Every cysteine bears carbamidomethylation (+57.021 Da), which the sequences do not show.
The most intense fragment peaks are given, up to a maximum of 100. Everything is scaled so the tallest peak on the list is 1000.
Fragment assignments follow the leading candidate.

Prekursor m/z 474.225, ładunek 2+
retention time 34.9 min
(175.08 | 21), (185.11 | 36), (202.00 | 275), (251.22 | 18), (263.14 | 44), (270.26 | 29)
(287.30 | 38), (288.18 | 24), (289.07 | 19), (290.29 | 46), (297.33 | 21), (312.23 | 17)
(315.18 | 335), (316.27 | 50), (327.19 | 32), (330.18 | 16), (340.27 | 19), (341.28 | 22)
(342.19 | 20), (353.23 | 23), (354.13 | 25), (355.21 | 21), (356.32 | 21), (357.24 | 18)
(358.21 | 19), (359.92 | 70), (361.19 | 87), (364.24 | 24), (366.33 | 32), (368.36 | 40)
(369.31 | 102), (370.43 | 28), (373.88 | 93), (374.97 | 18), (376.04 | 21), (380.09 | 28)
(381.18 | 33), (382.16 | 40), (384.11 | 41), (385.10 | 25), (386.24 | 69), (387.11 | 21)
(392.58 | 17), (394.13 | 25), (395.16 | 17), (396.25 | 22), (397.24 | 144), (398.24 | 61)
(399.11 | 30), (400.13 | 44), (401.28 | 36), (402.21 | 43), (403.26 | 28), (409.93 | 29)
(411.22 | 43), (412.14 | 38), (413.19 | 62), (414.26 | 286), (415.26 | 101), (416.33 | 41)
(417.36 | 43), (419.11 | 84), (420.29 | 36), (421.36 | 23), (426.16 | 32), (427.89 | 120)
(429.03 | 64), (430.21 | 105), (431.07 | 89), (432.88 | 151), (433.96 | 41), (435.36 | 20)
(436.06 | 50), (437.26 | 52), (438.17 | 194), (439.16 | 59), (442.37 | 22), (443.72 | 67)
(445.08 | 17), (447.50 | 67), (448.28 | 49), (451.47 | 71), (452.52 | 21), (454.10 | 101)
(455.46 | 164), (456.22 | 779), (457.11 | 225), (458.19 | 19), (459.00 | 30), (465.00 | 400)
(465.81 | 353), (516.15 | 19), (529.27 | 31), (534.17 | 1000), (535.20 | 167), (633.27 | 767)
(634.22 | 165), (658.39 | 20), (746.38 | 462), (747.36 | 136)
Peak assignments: 175.08 -> y1 +R | 419.11 -> y3 +ED | 534.17 -> y4 +D | 633.27 -> y5 +V | 746.38 -> y6 +L | 373.88 -> y6++ | 202.00 -> b2 +SN | 315.18 -> b3 +L | 414.26 -> b4 +V | 529.27 -> b5 +D | 658.39 -> b6 +E | 185.11 -> b2-NH3 | 396.25 -> b4-H2O | 397.24 -> b4-NH3 | 465.00 -> precursor-H2O++ | 415.26 -> b4 isotope | 535.20 -> y4 isotope | 634.22 -> y5 isotope | 747.36 -> y6 isotope
Shortlist:
- SNLVDEDR 99%
Molecular formula: C37H62N12O17; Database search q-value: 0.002; Protein match: Putative outer membrane protein BBA03 (BB_A03, Q44849); Organism: Borreliella burgdorferi; Residues whose order the peaks leave open: S1-N2

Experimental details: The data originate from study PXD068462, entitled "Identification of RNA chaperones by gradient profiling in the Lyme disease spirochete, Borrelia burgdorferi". The sample derives from Borreliella burgdorferi. Gradient profiling of Borrelia burgdorferi lysate on a glycerol gradient to find RNA-binding proteins that co-sediment with small RNAs and nascent mRNAs. Proteins in each gradient fraction of one lysate were identified by label-free LC-MS/MS; candidate proteins were then tested for RNA chaperone activity in vitro. Experimental condition: run type: fraction series; strain: B31-5A4; material: cell lysate; medium: BSK-II medium; extract: glycerol gradient 10-40% fraction; fraction: fraction 3. Cleavage enzyme: trypsin. Fragmentation was carried out by CID, with LTQ Orbitrap Velos as the instrument. Expect fragment mass errors of up to 0.5 m/z.